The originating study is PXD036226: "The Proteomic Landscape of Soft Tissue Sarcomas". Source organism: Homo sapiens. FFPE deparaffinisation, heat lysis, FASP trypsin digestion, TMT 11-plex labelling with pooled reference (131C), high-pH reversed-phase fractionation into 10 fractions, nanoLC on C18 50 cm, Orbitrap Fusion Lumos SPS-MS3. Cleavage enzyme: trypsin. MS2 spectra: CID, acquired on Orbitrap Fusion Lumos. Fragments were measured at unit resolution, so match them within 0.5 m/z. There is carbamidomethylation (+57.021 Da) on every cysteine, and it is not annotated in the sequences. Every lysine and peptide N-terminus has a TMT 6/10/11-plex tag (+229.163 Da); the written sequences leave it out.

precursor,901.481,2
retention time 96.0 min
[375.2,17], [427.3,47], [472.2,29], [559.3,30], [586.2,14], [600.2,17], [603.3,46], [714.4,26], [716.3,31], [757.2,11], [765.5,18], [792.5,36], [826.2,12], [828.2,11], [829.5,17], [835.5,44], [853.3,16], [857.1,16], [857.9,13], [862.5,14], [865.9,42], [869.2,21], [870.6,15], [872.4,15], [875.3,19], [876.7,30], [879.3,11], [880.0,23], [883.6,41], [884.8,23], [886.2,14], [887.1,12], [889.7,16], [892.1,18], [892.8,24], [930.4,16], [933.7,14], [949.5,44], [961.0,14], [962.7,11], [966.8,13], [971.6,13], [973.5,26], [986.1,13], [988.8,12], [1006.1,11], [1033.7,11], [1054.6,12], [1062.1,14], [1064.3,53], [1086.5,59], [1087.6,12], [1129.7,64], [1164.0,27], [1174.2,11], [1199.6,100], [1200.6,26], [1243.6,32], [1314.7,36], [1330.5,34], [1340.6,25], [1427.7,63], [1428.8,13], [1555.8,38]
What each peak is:
375.2,y3 +QNN
603.3,y5 +DL
716.3,y6 +L
829.5,y7 +L
930.4,y8 +T
1243.6,y11 +PDT
1330.5,y12 +S
472.2,b2 +EI
559.3,b3 +S
872.4,b6 +PDT
973.5,b7 +T
1086.5,b8 +L
1199.6,b9 +L
1314.7,b10 +D
1427.7,b11 +L
1555.8,b12 +Q
586.2,y5-NH3
1087.6,b8+i
1200.6,b9+i
1428.8,b11+i
Matches: {"EISPDTTLLDLQNN": 0.99}
Explained intensity: 41%
Cleavages seen: 9 of 13
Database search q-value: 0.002
Organism: Homo sapiens
Cleavage: one end was not made by the enzyme
Order not shown by the fragments: E1-I2, P4-T6